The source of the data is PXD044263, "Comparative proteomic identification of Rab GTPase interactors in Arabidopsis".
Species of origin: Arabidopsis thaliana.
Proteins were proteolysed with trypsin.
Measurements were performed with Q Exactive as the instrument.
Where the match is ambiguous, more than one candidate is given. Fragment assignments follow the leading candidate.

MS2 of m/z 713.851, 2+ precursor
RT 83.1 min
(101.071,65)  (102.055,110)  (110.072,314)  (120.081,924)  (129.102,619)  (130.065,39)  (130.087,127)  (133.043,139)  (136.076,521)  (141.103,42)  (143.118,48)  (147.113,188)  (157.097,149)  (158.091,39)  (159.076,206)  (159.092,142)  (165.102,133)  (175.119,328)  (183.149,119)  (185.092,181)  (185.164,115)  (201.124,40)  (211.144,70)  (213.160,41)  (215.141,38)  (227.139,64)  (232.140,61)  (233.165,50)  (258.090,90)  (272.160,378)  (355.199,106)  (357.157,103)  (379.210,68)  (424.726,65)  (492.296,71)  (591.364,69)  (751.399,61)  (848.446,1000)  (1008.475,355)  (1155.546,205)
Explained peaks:
immonium F 120.081
immonium C(cam) 133.043
y1-NH3 158.091
b2 159.076
y1 175.119
VL-CO internal 185.164
VL internal 213.160
y2 232.140
C(+57.02)P internal 258.090
b3 272.160
PC(+57.02)V internal 357.157
y3 379.210
y7^2 424.726
y4 492.296
y5 591.364
y6 751.399
y7 848.446
y8 1008.475
y9 1155.546
Candidates:
1) TGLFC(+57.02)PC(+57.02)VLFGR [0.99]
Modified residues: carbamidomethylation on C5 and carbamidomethylation on C7 | Formula: C64H99N17O16S2 | Source protein: (thale cress) hypothetical protein (At2g45010, A0A178VV31) | Location: 78-89 | Neutral mass: 1425.687 Da | Order not shown by the fragments: T1-G2